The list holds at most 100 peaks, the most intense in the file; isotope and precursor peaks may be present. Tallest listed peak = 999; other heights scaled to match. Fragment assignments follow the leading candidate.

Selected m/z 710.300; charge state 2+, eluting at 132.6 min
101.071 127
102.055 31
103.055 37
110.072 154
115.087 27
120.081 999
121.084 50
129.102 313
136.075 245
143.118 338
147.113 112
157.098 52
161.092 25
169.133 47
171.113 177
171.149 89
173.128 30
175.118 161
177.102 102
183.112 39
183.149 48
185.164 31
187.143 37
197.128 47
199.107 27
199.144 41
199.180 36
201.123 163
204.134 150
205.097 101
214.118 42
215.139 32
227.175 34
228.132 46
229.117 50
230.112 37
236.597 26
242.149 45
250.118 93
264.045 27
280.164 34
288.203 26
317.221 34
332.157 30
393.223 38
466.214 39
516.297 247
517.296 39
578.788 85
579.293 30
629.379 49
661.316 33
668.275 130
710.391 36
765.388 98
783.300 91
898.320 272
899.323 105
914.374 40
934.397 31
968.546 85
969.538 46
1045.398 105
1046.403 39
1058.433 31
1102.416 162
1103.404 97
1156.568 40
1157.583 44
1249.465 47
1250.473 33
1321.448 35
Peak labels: y1 = 147.113; y2 = 204.134; y3 = 317.221; y4 = 466.214; y6 = 668.275; y7 = 783.300; y8 = 898.320; y9 = 1045.398; y10 = 1102.416; b2 = 171.113; y1-H2O = 129.102; a2 = 143.118; internal-FG-CO = 177.102; internal-FG = 205.097; imm(F) = 120.081; imm(F) isotope = 121.084; y8 isotope = 899.323; y9 isotope = 1046.403
Peptide matches:
1) AVFGFN[Deamidated]DSDC[Methylthio]IGK - 0.99
Chemical formula: C61H90N14O21S2
Explained intensity: 51%
Bond coverage: 10 of 12
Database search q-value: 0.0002
Protein: Tryptophan--tRNA ligase, cytoplasmic (WRS1, Q12109)
Residues: 211-223
Protein's organism: Saccharomyces cerevisiae
Measured neutral mass: 1418.585 Da
Order not shown by the fragments: A1-V2, S8-D9

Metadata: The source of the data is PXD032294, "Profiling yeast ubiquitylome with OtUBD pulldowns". Taxon: Saccharomyces cerevisiae. The sample: material: whole cell lysate, affinity pulldown eluate; medium: YPD; time: mid-exponential phase. enzyme=trypsin. The instrument was Q Exactive.